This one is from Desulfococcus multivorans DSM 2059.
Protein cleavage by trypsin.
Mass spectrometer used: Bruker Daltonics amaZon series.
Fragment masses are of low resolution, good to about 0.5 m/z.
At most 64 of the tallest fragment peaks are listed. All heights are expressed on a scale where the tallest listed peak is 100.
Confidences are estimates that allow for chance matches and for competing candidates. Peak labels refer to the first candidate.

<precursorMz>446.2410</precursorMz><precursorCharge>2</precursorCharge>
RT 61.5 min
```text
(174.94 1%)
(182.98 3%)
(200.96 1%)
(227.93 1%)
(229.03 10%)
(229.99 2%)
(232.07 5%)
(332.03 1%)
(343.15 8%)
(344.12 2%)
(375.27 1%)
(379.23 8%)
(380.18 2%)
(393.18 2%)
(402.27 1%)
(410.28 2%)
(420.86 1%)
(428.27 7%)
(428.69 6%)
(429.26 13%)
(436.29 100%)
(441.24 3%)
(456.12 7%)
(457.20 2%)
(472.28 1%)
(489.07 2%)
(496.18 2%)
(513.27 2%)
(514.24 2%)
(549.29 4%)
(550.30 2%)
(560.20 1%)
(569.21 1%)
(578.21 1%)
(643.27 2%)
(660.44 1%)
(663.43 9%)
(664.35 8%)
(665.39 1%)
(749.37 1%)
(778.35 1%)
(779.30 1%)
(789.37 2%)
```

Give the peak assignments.
232.07 -> y2+ | 379.23 -> y3+ | 436.29 -> y4+ | 549.29 -> y5+ | 663.43 -> y6+ | 229.03 -> b2+ | 343.15 -> b3+ | 456.12 -> b4+ | 513.27 -> b5+ | 643.27 -> b6-NH3+ | 428.27 -> a4+ | 380.18 -> y3+ iso1 | 457.20 -> b4+ iso1 | 550.30 -> y5+ iso1

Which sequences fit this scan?
* IDNLGFGR (99%)

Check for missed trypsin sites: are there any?
None.

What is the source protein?
Heterodisulfide reductase, subunit A (HdrA) (dsmv_0617, S7TFB8), residues 206 to 213.

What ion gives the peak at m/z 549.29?
Identity of m/z 549.29: y5+ - the last 5 residues (LGFGR), charge 1+.